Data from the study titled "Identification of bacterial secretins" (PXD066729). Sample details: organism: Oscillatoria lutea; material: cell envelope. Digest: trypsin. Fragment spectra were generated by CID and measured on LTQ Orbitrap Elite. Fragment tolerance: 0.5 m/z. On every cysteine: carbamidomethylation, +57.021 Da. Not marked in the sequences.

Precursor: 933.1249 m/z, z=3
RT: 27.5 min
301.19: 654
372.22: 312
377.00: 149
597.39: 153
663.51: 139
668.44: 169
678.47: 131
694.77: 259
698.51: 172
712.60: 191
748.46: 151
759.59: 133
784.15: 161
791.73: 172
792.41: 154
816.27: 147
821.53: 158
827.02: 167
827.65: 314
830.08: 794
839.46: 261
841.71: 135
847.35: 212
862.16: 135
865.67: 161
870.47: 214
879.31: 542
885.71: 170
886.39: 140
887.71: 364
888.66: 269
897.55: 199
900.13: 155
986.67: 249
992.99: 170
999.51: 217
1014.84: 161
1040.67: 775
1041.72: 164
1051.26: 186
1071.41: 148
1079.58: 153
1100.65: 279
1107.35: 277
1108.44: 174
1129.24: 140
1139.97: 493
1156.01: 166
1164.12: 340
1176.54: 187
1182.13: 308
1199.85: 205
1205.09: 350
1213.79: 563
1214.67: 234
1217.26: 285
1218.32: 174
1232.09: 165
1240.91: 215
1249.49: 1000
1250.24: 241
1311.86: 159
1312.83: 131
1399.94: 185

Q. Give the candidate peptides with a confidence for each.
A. {"HKEEM[Oxidation]SQLTGQNSGDVNVEINVAPGK": "98%"}

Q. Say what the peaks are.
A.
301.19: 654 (y3)
372.22: 312 (y4)
377.00: 149 (none)
597.39: 153 (none)
663.51: 139 (none)
668.44: 169 (none)
678.47: 131 (none)
694.77: 259 (none)
698.51: 172 (y7)
712.60: 191 (none)
748.46: 151 (none)
759.59: 133 (none)
784.15: 161 (none)
791.73: 172 (none)
792.41: 154 (none)
816.27: 147 (none)
821.53: 158 (none)
827.02: 167 (none)
827.65: 314 (y8)
830.08: 794 (b15^2)
839.46: 261 (none)
841.71: 135 (none)
847.35: 212 (none)
862.16: 135 (none)
865.67: 161 (b24^3)
870.47: 214 (b16-H2O^2)
879.31: 542 (b16^2)
885.71: 170 (none)
886.39: 140 (b7)
887.71: 364 (y25^3)
888.66: 269 (none)
897.55: 199 (none)
900.13: 155 (y18^2)
986.67: 249 (none)
992.99: 170 (none)
999.51: 217 (b8)
1014.84: 161 (none)
1040.67: 775 (y10)
1041.72: 164 (y10 M+1)
1051.26: 186 (none)
1071.41: 148 (none)
1079.58: 153 (none)
1100.65: 279 (b9)
1107.35: 277 (b20^2)
1108.44: 174 (none)
1129.24: 140 (none)
1139.97: 493 (y11)
1156.01: 166 (none)
1164.12: 340 (b21^2)
1176.54: 187 (none)
1182.13: 308 (none)
1199.85: 205 (none)
1205.09: 350 (none)
1213.79: 563 (b22^2)
1214.67: 234 (none)
1217.26: 285 (none)
1218.32: 174 (none)
1232.09: 165 (none)
1240.91: 215 (none)
1249.49: 1000 (b23^2)
1250.24: 241 (none)
1311.86: 159 (y13)
1312.83: 131 (y13 M+1)
1399.94: 185 (none)